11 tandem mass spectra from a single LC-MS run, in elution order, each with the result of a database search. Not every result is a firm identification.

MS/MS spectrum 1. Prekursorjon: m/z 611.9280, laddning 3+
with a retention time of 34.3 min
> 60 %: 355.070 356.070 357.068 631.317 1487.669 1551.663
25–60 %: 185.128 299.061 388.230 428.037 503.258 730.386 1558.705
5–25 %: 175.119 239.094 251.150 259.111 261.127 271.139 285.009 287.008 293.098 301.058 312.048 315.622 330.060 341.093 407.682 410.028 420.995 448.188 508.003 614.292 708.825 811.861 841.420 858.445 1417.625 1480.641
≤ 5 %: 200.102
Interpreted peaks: nothing assigned
Putative peptide: unidentified

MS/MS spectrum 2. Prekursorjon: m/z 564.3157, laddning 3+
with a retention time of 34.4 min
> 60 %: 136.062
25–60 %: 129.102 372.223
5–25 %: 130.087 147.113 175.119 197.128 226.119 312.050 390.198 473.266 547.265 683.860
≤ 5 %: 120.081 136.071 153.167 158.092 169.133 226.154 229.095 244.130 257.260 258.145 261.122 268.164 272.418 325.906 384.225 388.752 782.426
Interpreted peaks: [(129.102, "y1-H2O"), (130.087, "y1-NH3"), (147.113, "y1"), (226.154, "b2"), (258.145, "y2-NH3"), (268.164, "internal PVA"), (372.223, "y3"), (384.225, "internal ALQA"), (683.860, "y12 2+")]
Putative peptide: KPVALQAHLDM(ox)VPQK
ID confidence: moderate

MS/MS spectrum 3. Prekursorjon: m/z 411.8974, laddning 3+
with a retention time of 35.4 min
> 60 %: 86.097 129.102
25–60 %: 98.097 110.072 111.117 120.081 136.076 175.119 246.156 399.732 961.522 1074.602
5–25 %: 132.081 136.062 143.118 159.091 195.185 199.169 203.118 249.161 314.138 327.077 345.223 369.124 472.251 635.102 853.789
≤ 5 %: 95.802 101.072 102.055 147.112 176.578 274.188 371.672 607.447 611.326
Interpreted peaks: nothing assigned
Putative peptide: none found

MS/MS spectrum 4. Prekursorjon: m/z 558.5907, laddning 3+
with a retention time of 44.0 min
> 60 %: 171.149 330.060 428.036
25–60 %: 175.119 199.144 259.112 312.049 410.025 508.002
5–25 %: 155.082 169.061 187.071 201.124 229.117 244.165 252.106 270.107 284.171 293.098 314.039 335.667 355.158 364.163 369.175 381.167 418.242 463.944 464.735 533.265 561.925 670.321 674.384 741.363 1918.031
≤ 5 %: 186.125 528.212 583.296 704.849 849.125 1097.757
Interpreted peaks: nothing assigned
Putative peptide: unassigned

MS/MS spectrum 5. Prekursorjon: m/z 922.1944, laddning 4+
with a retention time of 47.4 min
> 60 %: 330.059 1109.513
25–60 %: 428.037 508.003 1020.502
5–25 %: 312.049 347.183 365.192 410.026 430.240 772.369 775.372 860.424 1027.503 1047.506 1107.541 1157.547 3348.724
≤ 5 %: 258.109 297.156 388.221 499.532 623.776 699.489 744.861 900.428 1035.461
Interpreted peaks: nothing assigned
Putative peptide: no confident match

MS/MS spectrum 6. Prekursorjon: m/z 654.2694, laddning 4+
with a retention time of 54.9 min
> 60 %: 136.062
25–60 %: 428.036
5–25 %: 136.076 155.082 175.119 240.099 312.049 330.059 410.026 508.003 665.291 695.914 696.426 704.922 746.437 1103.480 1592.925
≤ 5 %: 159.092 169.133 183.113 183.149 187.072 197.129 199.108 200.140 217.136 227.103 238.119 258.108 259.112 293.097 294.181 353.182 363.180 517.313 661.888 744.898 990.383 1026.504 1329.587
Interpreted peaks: nothing assigned
Putative peptide: no reliable match

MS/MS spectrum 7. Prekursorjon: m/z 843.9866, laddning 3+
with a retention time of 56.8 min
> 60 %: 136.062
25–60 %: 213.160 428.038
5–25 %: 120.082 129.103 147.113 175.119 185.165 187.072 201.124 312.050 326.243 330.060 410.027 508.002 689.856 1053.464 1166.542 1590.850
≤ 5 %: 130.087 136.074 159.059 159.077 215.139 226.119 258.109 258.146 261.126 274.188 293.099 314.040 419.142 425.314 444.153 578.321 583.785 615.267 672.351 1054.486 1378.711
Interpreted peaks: nothing assigned
Putative peptide: unknown

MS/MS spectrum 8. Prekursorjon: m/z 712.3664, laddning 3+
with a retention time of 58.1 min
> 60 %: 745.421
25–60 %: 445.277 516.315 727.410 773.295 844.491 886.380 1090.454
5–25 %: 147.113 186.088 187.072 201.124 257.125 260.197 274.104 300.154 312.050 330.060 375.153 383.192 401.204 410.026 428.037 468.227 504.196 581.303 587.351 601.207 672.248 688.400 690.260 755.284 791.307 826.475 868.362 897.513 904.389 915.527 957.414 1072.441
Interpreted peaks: nothing assigned
Putative peptide: no confident match

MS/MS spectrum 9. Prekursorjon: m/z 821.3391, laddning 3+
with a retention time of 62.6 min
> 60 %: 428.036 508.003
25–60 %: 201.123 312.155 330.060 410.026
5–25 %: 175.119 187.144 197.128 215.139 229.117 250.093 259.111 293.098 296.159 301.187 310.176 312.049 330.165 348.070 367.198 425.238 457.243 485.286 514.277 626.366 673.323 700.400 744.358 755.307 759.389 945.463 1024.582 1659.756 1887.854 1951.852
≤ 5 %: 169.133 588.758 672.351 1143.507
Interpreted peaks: nothing assigned
Putative peptide: no peptide assigned

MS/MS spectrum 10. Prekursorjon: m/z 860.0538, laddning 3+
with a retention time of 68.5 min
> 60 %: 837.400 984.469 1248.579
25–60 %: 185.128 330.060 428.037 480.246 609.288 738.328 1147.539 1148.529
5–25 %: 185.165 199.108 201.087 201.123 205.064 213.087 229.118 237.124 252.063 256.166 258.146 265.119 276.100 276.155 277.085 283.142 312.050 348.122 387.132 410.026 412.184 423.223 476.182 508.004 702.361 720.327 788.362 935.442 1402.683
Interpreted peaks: nothing assigned
Putative peptide: unknown

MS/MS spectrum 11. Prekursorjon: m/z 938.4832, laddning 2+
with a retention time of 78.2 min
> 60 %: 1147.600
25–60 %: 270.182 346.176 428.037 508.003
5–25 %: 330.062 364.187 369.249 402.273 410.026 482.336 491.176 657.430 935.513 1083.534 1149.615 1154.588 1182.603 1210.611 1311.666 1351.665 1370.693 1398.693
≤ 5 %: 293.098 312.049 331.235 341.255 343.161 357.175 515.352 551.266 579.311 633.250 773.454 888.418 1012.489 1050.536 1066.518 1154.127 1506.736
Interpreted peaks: nothing assigned
Putative peptide: no reliable match

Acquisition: Runs appear to be phosphoproteomic analyses (HAMMOC phosphopeptide enrichment) of Klebsiella pneumoniae and a magA-related sample. Peptides were produced with trypsin as the protease.